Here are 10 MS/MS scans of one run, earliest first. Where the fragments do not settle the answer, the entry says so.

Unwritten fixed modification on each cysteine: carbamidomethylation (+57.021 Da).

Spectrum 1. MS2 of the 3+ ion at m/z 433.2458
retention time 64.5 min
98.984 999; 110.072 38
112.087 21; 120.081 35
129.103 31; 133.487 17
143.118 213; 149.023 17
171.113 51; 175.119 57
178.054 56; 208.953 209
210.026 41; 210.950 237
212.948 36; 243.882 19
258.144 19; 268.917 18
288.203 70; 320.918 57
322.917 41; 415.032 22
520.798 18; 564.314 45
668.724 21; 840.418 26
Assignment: AVSPERLQELR
Estimated confidence: 90%
PTMs: none
Order not shown by the fragments: A1-V2, P4-E9
Identified fragments: 175.119 [y(1)+], 288.203 [y(2)+], 520.798 [y(8)++], 564.314 [y(9)++], 171.113 [b(2)+], 258.144 [b(3)+], 143.118 [a(2)+], 112.087 [Imm-R-NH3]

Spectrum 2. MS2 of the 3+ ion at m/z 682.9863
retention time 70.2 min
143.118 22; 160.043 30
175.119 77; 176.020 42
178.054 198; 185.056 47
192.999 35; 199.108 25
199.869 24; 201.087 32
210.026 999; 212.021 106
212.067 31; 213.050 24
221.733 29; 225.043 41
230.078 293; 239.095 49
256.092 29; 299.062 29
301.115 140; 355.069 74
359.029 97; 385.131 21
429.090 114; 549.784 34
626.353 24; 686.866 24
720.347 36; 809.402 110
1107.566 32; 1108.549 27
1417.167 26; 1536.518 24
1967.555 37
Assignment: DNAEPTSSFPAPSAATGRDR
Estimated confidence: 90%
PTMs: none
Order not shown by the fragments: D1-N2, P5-F9, P10-D19
Identified fragments: 175.119 [y(1)+], 549.784 [y(11)++], 809.402 [y(16)++], 230.078 [b(2)+], 301.115 [b(3)+], 212.067 [b(2)-H2O+], 213.050 [b(2)-NH3+]

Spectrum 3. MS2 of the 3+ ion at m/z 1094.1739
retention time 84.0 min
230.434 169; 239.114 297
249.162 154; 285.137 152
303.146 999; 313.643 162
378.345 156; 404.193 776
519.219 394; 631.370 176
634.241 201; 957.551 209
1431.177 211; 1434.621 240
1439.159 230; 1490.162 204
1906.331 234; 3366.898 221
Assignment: SGRSESATAAASQTAGISGRPSSAGGSSGLDDTHF
Estimated confidence: 60%
Could also be: anything else (40%)
Identified fragments: 303.146 [y(2)+], 404.193 [y(3)+], 519.219 [y(4)+], 634.241 [y(5)+], 1434.621 [y(15)+], 1439.159 [b(32)++], 285.137 [y(2)-H2O+], 239.114 [TH internal]

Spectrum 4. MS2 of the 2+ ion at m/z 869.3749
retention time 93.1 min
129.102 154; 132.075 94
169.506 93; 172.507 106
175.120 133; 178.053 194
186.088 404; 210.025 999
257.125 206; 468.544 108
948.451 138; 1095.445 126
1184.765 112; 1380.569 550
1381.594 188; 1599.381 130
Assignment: ANATPSTAEDMEDVMR
Estimated confidence: 90%
PTMs: none
Order not shown by the fragments: A1-N2, P5-T7, A8-M15
Identified fragments: 175.120 [y(1)+], 1095.445 [y(9)+], 1380.569 [y(12)+], 186.088 [b(2)+], 257.125 [b(3)+]

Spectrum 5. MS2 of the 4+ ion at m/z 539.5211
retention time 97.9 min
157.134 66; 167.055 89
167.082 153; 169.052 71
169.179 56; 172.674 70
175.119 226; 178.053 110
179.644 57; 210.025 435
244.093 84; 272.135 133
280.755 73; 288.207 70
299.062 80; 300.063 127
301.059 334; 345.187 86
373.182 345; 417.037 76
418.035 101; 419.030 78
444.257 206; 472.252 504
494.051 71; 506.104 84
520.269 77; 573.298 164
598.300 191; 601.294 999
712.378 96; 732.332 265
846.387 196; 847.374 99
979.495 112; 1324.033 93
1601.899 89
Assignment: RDTVEMNEAILREPYYR
Estimated confidence: 99%
PTMs: none
Order not shown by the fragments: R1-D2, E8-E13, P14-Y16
Identified fragments: 175.119 [y(1)+], 598.300 [y(4)+], 712.378 [y(11)++], 272.135 [b(2)+], 373.182 [b(3)+], 472.252 [b(4)+], 601.294 [b(5)+], 732.332 [b(6)+], 846.387 [b(7)+], 979.495 [y(7)-NH3+], 345.187 [a(3)+], 444.257 [a(4)+], 573.298 [a(5)+], 244.093 [NE internal]

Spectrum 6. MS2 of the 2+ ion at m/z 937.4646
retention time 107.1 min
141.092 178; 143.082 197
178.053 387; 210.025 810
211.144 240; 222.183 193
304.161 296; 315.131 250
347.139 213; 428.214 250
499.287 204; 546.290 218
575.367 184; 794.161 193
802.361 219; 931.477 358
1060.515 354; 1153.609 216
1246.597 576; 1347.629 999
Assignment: AAVDGITGEESNALLEER
Estimated confidence: 90%
PTMs: none
Order not shown by the fragments: V3-I6, G8-E9, S11-L14, L15-E16, E17-R18
Identified fragments: 304.161 [y(2)+], 546.290 [y(4)+], 931.477 [y(8)+], 1060.515 [y(9)+], 1246.597 [y(11)+], 1347.629 [y(12)+], 143.082 [b(2)+]

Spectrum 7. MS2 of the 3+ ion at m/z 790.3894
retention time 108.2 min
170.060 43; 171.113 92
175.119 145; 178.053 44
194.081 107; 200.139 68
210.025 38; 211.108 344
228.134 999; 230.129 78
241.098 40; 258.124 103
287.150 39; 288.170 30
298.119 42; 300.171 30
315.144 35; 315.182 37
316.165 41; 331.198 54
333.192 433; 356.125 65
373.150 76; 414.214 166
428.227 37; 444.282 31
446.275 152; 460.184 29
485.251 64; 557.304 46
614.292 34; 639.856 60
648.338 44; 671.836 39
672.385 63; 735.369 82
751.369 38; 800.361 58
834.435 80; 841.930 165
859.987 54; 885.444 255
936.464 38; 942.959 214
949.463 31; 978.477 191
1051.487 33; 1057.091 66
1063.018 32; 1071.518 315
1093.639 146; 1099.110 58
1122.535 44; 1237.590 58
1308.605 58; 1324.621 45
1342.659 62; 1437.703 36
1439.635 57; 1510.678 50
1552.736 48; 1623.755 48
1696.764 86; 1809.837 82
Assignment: VQWADSPSRPPAQDVSSDIWK
Estimated confidence: 99%
PTMs: none
Order not shown by the fragments: V1-Q2, P7-R9, P10-Q13, S17-D18, W20-K21
Identified fragments: 333.192 [y(2)+], 446.275 [y(3)+], 648.338 [y(5)+], 735.369 [y(6)+], 834.435 [y(7)+], 949.463 [y(8)+], 1342.659 [y(12)+], 671.836 [y(12)++], 841.930 [y(15)++], 885.444 [y(16)++], 942.959 [y(17)++], 978.477 [y(18)++], 1071.518 [y(19)++], 228.134 [b(2)+], 414.214 [b(3)+], 485.251 [b(4)+], 315.182 [y(2)-H2O+], 316.165 [y(2)-NH3+], 211.108 [b(2)-NH3+], 200.139 [a(2)+], 230.129 [WA-CO internal], 258.124 [WA internal], 287.150 [QW-CO internal], 300.171 [IW internal], 315.144 [QW internal], 373.150 [WAD internal], 428.227 [SPSR internal], 460.184 [WADS internal]

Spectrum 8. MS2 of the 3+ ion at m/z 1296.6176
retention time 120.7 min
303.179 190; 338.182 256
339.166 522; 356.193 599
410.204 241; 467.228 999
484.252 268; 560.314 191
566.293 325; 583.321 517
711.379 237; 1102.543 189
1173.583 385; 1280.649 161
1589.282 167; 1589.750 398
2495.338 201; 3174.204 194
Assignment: QVQAGVQPETWTSGDRVATSTEEAWAANEVEKEQR
Estimated confidence: 60%
Could also be: anything else (40%)
Identified fragments: 303.179 [y(2)+], 560.314 [y(4)+], 1102.543 [y(9)+], 1173.583 [y(10)+], 356.193 [b(3)+], 484.252 [b(5)+], 583.321 [b(6)+], 711.379 [b(7)+], 338.182 [b(3)-H2O+], 339.166 [b(3)-NH3+], 410.204 [b(4)-NH3+], 467.228 [b(5)-NH3+], 566.293 [b(6)-NH3+]

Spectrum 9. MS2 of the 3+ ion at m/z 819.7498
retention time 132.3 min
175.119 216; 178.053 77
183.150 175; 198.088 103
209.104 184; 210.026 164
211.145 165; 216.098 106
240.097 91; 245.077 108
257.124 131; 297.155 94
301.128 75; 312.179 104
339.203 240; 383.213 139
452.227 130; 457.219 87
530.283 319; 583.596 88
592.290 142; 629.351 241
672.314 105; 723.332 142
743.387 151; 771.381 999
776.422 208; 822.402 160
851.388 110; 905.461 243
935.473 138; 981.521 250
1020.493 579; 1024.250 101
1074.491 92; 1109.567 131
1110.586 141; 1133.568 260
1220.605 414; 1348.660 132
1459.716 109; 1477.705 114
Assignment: NTVHYGVPIQQSIDEFVFAHR
Estimated confidence: 99%
PTMs: none
Order not shown by the fragments: N1-T2, V3-H4, Y5-G6, P8-I9
Identified fragments: 175.119 [y(1)+], 312.179 [y(2)+], 383.213 [y(3)+], 530.283 [y(4)+], 629.351 [y(5)+], 776.422 [y(6)+], 905.461 [y(7)+], 1020.493 [y(8)+], 1133.568 [y(9)+], 1220.605 [y(10)+], 1348.660 [y(11)+], 216.098 [b(2)+], 452.227 [b(4)+], 672.314 [b(6)+], 771.381 [b(7)+], 981.521 [b(9)+], 1109.567 [b(10)+], 1459.716 [y(12)-NH3+], 198.088 [b(2)-H2O+], 297.155 [b(3)-H2O+], 743.387 [a(7)+], 183.150 [PI-CO internal], 209.104 [AH internal], 211.145 [PI internal], 245.077 [DE internal], 257.124 [QQ internal], 301.128 [HY internal], 339.203 [PIQ internal], 457.219 [VHYG internal]

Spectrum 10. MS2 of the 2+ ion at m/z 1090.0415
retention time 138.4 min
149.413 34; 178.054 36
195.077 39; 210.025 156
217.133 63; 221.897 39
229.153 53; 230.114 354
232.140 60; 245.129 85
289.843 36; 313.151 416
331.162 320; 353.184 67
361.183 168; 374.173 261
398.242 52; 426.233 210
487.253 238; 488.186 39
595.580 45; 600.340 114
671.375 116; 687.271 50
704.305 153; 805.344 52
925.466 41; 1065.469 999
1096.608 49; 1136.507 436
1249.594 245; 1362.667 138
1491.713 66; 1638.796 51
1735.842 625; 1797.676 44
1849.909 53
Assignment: TQTLPFELLAPYTPMDEGR
Estimated confidence: 99%
PTMs: none
Order not shown by the fragments: T1-Q2, P11-Y12, P14-D16, G18-R19
Identified fragments: 232.140 [y(2)+], 361.183 [y(3)+], 704.305 [y(6)+], 805.344 [y(7)+], 1065.469 [y(9)+], 1136.507 [y(10)+], 1249.594 [y(11)+], 1362.667 [y(12)+], 1491.713 [y(13)+], 1638.796 [y(14)+], 1735.842 [y(15)+], 230.114 [b(2)+], 331.162 [b(3)+], 687.271 [y(6)-NH3+], 313.151 [b(3)-H2O+], 426.233 [b(4)-H2O+], 1096.608 [b(10)-H2O+], 217.133 [PF-CO internal], 245.129 [PF internal], 374.173 [PFE internal], 487.253 [LPFE internal], 600.340 [PFELL internal], 671.375 [PFELLA internal]

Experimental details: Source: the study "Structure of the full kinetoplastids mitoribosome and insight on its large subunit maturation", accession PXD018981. The study covers Leishmania tarentolae and Trypanosoma cruzi cruzi. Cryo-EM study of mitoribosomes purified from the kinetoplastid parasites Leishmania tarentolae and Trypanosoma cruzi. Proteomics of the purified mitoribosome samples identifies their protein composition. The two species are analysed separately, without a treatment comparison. Cleavage enzyme: trypsin. The instrument was Q Exactive.